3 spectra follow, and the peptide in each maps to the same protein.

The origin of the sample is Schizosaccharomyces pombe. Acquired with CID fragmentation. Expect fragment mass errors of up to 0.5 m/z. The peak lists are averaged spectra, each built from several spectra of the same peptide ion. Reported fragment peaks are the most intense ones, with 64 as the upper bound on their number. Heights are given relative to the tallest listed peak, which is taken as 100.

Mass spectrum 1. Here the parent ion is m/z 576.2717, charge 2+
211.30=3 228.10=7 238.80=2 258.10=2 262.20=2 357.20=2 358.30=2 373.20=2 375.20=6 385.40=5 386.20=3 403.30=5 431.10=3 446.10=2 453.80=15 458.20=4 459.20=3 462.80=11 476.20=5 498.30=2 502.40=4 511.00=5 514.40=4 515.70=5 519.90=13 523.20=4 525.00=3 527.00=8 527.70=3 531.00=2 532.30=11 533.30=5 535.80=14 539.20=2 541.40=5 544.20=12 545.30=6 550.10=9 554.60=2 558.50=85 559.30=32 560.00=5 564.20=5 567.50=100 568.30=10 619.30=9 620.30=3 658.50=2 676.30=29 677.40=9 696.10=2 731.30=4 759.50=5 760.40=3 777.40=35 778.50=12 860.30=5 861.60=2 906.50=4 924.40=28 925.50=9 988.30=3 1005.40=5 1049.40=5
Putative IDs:
1) LNM[Oxidation]TGSEQQK 0.99
Assignments: [(403.30, "y3"), (532.30, "y4"), (619.30, "y5"), (676.30, "y6"), (777.40, "y7"), (924.40, "y8"), (462.80, "y8++"), (519.90, "y9++"), (228.10, "b2"), (375.20, "b3"), (476.20, "b4"), (620.30, "b6"), (1005.40, "b9"), (906.50, "y8-H2O"), (453.80, "y8-H2O++"), (357.20, "b3-H2O"), (458.20, "b4-H2O"), (731.30, "b7-H2O"), (860.30, "b8-NH3"), (567.50, "parent-H2O++"), (677.40, "y6 isotope"), (778.50, "y7 isotope"), (925.50, "y8 isotope")]

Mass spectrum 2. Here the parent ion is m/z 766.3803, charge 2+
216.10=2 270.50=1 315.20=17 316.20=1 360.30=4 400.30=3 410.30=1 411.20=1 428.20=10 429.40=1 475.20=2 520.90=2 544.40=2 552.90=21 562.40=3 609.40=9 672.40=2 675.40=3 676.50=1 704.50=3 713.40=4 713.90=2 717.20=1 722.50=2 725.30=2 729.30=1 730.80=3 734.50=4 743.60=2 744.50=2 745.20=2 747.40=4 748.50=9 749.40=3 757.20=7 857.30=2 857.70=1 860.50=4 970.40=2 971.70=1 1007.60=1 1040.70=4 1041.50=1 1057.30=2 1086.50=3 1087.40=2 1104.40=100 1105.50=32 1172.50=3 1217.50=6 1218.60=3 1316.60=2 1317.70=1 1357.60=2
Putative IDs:
1) SQVIPM[Oxidation]GQLSDGQR 0.99
Assignments: [(360.30, "y3"), (562.40, "y5"), (675.40, "y6"), (860.50, "y8"), (1104.40, "y10"), (552.90, "y10++"), (1217.50, "y11"), (609.40, "y11++"), (315.20, "b3"), (428.20, "b4"), (970.40, "b9"), (1172.50, "b11"), (1086.50, "y10-H2O"), (1040.70, "b10-NH3"), (400.30, "a4"), (429.40, "b4 isotope"), (676.50, "y6 isotope"), (1041.50, "b10-NH3 isotope"), (1087.40, "y10-H2O isotope"), (1105.50, "y10 isotope"), (1218.60, "y11 isotope")]

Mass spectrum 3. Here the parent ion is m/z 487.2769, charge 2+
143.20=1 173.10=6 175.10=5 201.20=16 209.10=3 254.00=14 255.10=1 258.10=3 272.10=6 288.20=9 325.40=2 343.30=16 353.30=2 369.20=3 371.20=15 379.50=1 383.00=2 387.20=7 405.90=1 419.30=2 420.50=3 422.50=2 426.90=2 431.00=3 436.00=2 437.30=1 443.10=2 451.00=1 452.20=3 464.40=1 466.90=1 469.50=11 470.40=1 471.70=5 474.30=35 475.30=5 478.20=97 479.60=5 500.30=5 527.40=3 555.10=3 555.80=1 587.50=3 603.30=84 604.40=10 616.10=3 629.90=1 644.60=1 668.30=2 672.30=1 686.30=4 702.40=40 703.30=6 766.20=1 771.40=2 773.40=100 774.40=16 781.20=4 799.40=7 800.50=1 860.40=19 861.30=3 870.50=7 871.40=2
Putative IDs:
1) LSAVEWLR 0.99
Assignments: [(175.10, "y1"), (288.20, "y2"), (474.30, "y3"), (603.30, "y4"), (702.40, "y5"), (773.40, "y6"), (387.20, "y6++"), (860.40, "y7"), (201.20, "b2"), (272.10, "b3"), (371.20, "b4"), (500.30, "b5"), (686.30, "b6"), (799.40, "b7"), (254.00, "b3-H2O"), (668.30, "b6-H2O"), (173.10, "a2"), (771.40, "a7"), (478.20, "parent-H2O++"), (475.30, "y3 isotope"), (604.40, "y4 isotope"), (703.30, "y5 isotope"), (774.40, "y6 isotope"), (800.50, "b7 isotope"), (861.30, "y7 isotope")]

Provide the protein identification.
Uncharacterized ABC transporter ATP-binding protein C825.01 (SPCC825.01, Q9USH9).

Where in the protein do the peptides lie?
LNMTGSEQQK (536-545), LSAVEWLR (674-681), SQVIPMGQLSDGQR (705-718).

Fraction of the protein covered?
32 of 822 residues (4%).